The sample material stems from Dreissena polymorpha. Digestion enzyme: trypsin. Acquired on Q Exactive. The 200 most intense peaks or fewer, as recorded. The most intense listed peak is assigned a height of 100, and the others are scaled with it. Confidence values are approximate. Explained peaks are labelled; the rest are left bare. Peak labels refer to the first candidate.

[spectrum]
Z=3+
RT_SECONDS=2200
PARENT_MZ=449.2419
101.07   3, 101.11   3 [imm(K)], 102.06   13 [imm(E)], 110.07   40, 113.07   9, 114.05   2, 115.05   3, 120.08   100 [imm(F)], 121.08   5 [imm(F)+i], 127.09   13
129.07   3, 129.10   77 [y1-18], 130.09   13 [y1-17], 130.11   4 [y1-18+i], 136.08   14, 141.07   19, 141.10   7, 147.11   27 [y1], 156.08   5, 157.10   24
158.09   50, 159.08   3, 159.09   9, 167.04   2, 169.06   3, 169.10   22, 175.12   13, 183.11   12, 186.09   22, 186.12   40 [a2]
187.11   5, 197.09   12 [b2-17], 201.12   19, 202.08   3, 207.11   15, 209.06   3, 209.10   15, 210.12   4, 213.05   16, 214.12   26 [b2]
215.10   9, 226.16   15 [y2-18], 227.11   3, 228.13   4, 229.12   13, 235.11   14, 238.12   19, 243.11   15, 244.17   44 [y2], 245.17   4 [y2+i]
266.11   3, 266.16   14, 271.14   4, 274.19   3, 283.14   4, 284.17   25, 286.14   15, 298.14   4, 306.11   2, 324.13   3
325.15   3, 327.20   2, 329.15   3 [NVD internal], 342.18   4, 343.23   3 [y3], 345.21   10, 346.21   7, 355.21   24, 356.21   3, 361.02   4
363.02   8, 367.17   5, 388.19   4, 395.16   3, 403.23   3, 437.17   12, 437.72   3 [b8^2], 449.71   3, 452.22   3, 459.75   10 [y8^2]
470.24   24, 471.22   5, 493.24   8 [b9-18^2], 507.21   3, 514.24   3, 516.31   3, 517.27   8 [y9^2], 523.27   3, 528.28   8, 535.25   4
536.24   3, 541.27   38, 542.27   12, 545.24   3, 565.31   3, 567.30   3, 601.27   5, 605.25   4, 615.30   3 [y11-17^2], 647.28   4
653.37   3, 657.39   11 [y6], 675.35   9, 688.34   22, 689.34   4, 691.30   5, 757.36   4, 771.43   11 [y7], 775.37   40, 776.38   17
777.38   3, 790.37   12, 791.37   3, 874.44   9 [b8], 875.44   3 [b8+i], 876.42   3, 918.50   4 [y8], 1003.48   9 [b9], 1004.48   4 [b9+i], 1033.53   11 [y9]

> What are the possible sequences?
VNVDFNGKEVPK
Estimated confidence: 0.99
Probable second peptide in the scan: NAGVEVSFADAHK (3+, m/z 448.89): b2 186.09, b3 243.11, y2 284.17, b4 342.18, y3 355.21, y4 470.24, y5 541.27, y6 688.34, y7 775.37